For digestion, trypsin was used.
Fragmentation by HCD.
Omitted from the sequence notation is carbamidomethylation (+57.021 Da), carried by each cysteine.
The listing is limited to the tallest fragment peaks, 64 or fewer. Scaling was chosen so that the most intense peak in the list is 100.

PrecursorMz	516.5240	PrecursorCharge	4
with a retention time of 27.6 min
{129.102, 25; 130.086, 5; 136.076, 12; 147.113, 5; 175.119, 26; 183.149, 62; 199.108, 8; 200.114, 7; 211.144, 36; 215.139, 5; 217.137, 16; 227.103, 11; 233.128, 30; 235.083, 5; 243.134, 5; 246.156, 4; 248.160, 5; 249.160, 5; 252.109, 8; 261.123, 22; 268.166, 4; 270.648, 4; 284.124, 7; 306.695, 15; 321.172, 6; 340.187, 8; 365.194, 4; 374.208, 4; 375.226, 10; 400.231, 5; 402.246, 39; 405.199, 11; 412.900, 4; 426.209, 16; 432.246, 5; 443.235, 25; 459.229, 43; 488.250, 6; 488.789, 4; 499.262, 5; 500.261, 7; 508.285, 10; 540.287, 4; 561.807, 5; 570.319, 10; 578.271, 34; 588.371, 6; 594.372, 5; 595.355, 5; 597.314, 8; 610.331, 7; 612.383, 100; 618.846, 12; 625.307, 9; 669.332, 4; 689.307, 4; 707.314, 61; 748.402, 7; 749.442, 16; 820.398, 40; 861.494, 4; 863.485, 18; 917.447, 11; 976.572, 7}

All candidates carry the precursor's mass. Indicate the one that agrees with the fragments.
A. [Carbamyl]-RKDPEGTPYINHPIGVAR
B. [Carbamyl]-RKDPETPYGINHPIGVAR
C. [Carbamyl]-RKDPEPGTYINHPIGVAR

A

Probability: 99%
Peak identities: 136.076 [Y immonium], 175.119 [y(1)], 183.149 [int. PI-CO], 199.108 [int. TP], 200.114 [b(1)], 211.144 [int. PI], 227.103 [int. PE], 233.128 [int. PY-CO], 246.156 [y(2)], 252.109 [int. NH], 261.123 [int. PY], 268.166 [int. PIG], 270.648 [b(4)^2], 284.124 [int. PEG], 306.695 [y(6)^2], 365.194 [int. INH], 374.208 [int. PYI], 375.226 [y(7)^2], 402.246 [y(4)], 405.199 [b(7)-H2O^2], 412.900 [y(11)^3], 426.209 [b(3)-NH3], 432.246 [y(8)^2], 443.235 [b(3)], 488.250 [int. PYIN], 488.789 [y(9)^2], 540.287 [b(4)], 561.807 [y(10)-NH3^2], 570.319 [y(10)^2], 595.355 [y(6)-NH3], 610.331 [y(11)-NH3^2], 612.383 [y(6)], 618.846 [y(11)^2], 625.307 [int. PYINH], 669.332 [b(5)], 749.442 [y(7)], 863.485 [y(8)], 976.572 [y(9)]